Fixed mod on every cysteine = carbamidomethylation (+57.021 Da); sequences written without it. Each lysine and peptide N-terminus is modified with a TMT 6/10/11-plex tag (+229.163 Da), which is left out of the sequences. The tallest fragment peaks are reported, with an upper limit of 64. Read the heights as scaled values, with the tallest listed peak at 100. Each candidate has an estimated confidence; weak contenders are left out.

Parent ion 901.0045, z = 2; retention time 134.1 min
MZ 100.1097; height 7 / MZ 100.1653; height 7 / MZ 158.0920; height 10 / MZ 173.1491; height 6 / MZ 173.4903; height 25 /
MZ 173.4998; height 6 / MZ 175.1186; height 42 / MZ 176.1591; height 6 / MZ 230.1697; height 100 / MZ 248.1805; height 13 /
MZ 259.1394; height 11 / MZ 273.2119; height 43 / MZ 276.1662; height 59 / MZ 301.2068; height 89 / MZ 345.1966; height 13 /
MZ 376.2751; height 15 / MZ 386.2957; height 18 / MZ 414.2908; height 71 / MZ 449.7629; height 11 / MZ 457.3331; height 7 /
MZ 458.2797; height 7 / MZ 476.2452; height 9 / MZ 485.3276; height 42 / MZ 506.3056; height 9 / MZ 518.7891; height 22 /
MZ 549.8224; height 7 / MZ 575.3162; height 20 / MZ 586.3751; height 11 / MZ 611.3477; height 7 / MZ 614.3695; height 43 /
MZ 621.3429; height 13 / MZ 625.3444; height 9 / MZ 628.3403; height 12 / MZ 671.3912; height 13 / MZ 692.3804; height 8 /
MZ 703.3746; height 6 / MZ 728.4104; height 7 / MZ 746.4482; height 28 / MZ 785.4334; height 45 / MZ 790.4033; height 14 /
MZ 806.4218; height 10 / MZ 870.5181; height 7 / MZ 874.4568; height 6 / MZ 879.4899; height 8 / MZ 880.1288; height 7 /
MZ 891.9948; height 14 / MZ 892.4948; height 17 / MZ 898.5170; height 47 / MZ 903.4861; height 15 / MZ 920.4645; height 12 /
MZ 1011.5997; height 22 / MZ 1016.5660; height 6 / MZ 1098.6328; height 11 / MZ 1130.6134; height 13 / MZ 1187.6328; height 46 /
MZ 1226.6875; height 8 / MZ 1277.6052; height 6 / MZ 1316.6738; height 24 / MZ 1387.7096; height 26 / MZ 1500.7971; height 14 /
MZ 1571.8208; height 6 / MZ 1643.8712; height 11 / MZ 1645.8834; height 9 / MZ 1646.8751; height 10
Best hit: ALAEGGGILSQVAETR
Reliability: near certain, 99%
Next best: nothing close
Elemental formula: C74[13C]4H134N21[15N]O26
Matched intensity: 75%
Bonds covered: 14 of 15
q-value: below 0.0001
Labelled peaks: y1+ (175.1186) | y2+ (276.1662) | y4+ (476.2452) | y5+ (575.3162) | y6+ (703.3746) | y7+ (790.4033) | y8+ (903.4861) | y9+ (1016.5660) | y11+ (1130.6134) | y12+ (1187.6328) | y13+ (1316.6738) | y14+ (1387.7096) | y15+ (1500.7971) | b1+ (301.2068) | b2+ (414.2908) | b3+ (485.3276) | b4+ (614.3695) | b5+ (671.3912) | b6+ (728.4104) | b7+ (785.4334) | b8+ (898.5170) | b9+ (1011.5997) | b10+ (1098.6328) | b11+ (1226.6875) | y1-NH3+ (158.0920) | y2-NH3+ (259.1394) | a1+ (273.2119) | a2+ (386.2957) | a3+ (457.3331) | a4+ (586.3751) | a8+ (870.5181) | precursor-H2O++ (891.9948) | precursor-NH3++ (892.4948) | intact tag (230.1697)

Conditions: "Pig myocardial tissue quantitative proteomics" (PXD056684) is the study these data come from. The analysed material came from Sus scrofa domesticus. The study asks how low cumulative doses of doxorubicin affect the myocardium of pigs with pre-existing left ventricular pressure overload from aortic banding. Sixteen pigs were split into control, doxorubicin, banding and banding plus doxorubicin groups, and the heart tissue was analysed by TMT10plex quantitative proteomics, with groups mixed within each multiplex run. Recorded for this sample: strain: Large White; material: myocardial tissue. Enzyme used for proteolysis: trypsin. Note that the data were acquired on Orbitrap Fusion with HCD fragmentation.